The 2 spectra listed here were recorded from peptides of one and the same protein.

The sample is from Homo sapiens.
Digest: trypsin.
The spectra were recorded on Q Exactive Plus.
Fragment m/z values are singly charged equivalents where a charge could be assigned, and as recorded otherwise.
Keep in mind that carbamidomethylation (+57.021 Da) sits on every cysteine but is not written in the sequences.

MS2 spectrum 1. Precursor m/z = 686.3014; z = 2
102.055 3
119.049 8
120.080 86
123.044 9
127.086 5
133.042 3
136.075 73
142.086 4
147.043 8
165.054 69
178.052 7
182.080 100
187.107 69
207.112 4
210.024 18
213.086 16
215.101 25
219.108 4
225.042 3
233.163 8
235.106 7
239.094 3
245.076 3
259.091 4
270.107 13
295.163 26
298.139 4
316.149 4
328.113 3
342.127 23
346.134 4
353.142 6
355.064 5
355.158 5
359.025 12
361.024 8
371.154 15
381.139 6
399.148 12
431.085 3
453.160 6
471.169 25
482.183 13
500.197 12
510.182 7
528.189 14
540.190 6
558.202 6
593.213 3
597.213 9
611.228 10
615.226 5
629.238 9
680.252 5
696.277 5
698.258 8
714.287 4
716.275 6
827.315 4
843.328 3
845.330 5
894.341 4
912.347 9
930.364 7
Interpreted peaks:
m/z 182.080: y1
m/z 120.080: imm F
m/z 136.075: imm Y
m/z 187.107: a2
m/z 295.163: y2
m/z 215.101: b2
m/z 471.169: internal PDEE
m/z 342.127: internal PDE
m/z 213.086: internal PD
m/z 371.154: internal TGPD
m/z 270.107: internal GPD
m/z 399.148: internal GPDE
m/z 912.347: b9-18
m/z 235.106: internal SF
m/z 930.364: b9
m/z 558.202: internal PDEES
m/z 355.158: b4-18
m/z 696.277: b7-18
m/z 316.149: b3
m/z 714.287: b7
m/z 207.112: internal SF-28
m/z 298.139: b3-18
m/z 259.091: internal EE
m/z 245.076: internal DE
m/z 843.328: b8
m/z 102.055: imm E
Possible identities:
1. DVTGPDEESFLY | 99%

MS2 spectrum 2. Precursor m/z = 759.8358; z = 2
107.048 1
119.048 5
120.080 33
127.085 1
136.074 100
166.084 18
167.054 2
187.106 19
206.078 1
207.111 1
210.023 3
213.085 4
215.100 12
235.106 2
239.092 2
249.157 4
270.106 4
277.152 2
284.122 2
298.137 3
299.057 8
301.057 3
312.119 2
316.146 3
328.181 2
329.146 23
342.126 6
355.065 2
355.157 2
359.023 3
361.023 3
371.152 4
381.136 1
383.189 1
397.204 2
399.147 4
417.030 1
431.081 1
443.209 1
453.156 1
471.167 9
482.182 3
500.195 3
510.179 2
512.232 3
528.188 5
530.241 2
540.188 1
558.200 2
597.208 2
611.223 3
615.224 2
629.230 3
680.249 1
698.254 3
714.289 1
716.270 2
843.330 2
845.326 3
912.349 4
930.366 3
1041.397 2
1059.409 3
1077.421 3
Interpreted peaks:
m/z 136.074: imm Y
m/z 120.080: imm F
m/z 329.146: y2
m/z 187.106: a2
m/z 166.084: y1
m/z 215.100: b2
m/z 471.167: internal PDEE
m/z 342.126: internal PDE
m/z 912.349: b9-18
m/z 399.147: internal GPDE
m/z 371.152: internal TGPD
m/z 249.157: internal LY-28
m/z 270.106: internal GPD
m/z 213.085: internal PD
m/z 298.137: b3-18
m/z 316.146: b3
m/z 1059.409: b10-18
m/z 1077.421: b10
m/z 930.366: b9
m/z 558.200: internal PDEES
m/z 277.152: internal LY
m/z 355.157: b4-18
m/z 843.330: b8
m/z 235.106: internal SF
m/z 714.289: b7
m/z 207.111: internal SF-28
Possible identities:
1. DVTGPDEESFLYF | 99%

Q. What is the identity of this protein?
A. Gamma-glutamylcyclotransferase (GGCT, O75223).

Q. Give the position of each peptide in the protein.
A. DVTGPDEESFLY (8-19), DVTGPDEESFLYF (8-20).

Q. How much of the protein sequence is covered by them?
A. They cover 13 of 188 residues (7%).